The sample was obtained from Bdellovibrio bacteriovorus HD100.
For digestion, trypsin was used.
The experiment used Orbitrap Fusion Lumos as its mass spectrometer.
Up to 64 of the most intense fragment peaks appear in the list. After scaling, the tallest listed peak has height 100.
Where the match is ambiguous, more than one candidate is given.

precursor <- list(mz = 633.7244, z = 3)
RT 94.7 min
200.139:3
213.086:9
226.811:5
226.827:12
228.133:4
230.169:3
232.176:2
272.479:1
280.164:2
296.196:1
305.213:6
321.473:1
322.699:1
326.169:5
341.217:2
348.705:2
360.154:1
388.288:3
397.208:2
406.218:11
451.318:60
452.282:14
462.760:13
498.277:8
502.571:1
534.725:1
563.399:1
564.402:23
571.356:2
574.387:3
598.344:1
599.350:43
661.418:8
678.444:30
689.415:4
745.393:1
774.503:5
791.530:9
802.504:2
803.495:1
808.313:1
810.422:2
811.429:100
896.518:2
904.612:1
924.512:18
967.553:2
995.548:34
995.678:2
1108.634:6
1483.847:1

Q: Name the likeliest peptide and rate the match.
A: [+304.2071]-FFPDLALLNIK[+304.2071]
Reliability: firm

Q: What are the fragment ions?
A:
  200.139 LN-CO internal
  213.086 PD internal
  228.133 LN internal
  305.213 intact tag
  326.169 PDL internal
  341.217 LLN internal
  360.154 FPD internal
  397.208 PDLA internal
  451.318 y1
  452.282 b1
  564.402 y2
  571.356 a2
  599.350 b2
  661.418 y3-NH3
  678.444 y3
  774.503 y4-NH3
  791.530 y4
  811.429 b4
  896.518 a5
  904.612 y5
  924.512 b5
  967.553 a6
  995.548 b6
  1108.634 b7